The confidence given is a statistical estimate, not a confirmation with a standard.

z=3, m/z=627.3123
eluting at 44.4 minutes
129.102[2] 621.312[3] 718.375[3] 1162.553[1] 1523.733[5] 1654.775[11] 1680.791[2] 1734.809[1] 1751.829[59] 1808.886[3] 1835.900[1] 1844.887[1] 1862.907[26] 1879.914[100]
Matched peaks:
y(6): 718.375
b(10): 1162.553
y(13): 1523.733
y(14): 1654.775
y(15)-NH3: 1734.809
y(15): 1751.829
prec: 1879.914
First choice: KPMSQMRMATPMLMRA
Confidence in the match: fairly confident, 90%
Modified residues: none
Molecular formula: C77H138N24O20S5
Calculated mass: 1878.9123 Da
Cleavages seen: 4 of 15
Measured neutral mass: 1878.915 Da

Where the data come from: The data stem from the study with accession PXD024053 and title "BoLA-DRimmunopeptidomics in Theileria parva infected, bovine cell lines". Source species: Bos taurus. No enzymatic digestion preceded the measurement of these peptides.